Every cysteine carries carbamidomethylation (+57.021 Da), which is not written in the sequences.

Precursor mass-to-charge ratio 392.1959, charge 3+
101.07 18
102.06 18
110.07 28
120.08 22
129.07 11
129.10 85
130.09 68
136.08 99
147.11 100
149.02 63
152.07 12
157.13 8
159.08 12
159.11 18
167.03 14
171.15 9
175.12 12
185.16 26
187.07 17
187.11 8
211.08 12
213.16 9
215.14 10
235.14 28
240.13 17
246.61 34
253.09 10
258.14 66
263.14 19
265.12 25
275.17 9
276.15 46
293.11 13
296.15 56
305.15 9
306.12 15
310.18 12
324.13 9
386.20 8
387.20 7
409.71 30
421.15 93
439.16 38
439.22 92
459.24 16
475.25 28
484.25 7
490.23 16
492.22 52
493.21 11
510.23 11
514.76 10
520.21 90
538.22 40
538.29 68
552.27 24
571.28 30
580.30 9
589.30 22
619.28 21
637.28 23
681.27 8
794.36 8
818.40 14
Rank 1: EGHDVVVYEK
Probability: 99%
Modifications: none
Theoretical neutral mass: 1173.5666 Da
Matched intensity: 63%
Backbone bonds with an ion: 8 of 9
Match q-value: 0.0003
Measured neutral mass: 1173.566 Da
Stretches of unproven order: E1-G2
Explained peaks:
ion	m/z
y1	147.11
immonium Y	136.08
b4-H2O	421.15
y3	439.22
b5-H2O	520.21
y1-H2O	129.10
y4	538.29
y1-NH3	130.09
y2-H2O	258.14
y2	276.15
b5	538.22
b4	439.16
immonium H	110.07
int VY-CO	235.14
int YE-CO	265.12
b6-H2O	619.28
int VY	263.14
a1	102.06
b2	187.07
b3-H2O	306.12
int YE	293.11
a2	159.08
y5-H2O++	310.18
b4-H2O++	211.08
a5	510.23
int HD	253.09
y9-NH3++	514.76
b3	324.13

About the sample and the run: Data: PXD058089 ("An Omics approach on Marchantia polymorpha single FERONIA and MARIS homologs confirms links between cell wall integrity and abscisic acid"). The analysed material came from Marchantia polymorpha. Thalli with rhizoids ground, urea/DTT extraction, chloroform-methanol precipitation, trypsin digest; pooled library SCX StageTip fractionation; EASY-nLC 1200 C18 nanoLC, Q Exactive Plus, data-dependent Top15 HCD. Conditions of this sample: run type: fraction series; material: thallus with rhizoids; pooled conditions: Tak-1, Tak-2, Mpfer-1, Mpmri-1; extract: strong cation exchange fractionation; fraction: SCX fraction 6. Protein cleavage by trypsin. How were the spectra acquired? On Q Exactive Plus, using HCD.